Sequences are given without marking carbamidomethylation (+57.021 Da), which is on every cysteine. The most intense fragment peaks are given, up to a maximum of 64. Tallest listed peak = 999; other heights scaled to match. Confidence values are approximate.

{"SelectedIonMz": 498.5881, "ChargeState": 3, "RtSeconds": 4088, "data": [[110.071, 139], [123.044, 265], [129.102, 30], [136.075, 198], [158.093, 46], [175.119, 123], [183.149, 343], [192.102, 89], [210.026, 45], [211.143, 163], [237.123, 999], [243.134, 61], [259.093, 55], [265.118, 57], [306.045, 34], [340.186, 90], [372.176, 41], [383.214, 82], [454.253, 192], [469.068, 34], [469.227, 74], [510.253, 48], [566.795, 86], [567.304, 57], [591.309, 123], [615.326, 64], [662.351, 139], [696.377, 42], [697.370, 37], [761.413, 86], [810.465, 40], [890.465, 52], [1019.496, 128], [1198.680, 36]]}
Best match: TYPLEEVAHAHAR
Match confidence: near certain, 99%
Mods: none | Calculated mass: 1492.7423 Da | Error: +0.1 ppm | Matched intensity: 83% | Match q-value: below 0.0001 | Protein: Enoyl reductase (ER) domain-containing protein (LtaPh_2912000, A0A640KKY4) | Position in protein: 307-319 | Organism: Leishmania tarentolae | Neutral mass: 1492.742 Da | Residues the ladder does not order: T1-Y2, H11-A12
Fragment ions:
* 110.071 = imm(H)
* 136.075 = imm(Y)
* 158.093 = y1-NH3
* 175.119 = y1
* 183.149 = internal PL-CO
* 211.143 = internal PL
* 237.123 = a2
* 243.134 = internal LE
* 259.093 = internal EE
* 265.118 = b2
* 340.186 = internal PLE
* 372.176 = internal LEE
* 383.214 = y3
* 454.253 = y4
* 469.227 = internal PLEE
* 510.253 = y9++
* 566.795 = y10++
* 591.309 = y5
* 615.326 = y11++
* 662.351 = y6
* 761.413 = y7
* 890.465 = y8
* 1019.496 = y9

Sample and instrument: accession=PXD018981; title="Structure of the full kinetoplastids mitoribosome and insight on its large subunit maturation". The study's record names Leishmania tarentolae and Trypanosoma cruzi cruzi. The protease used was trypsin. These spectra were measured on Q Exactive.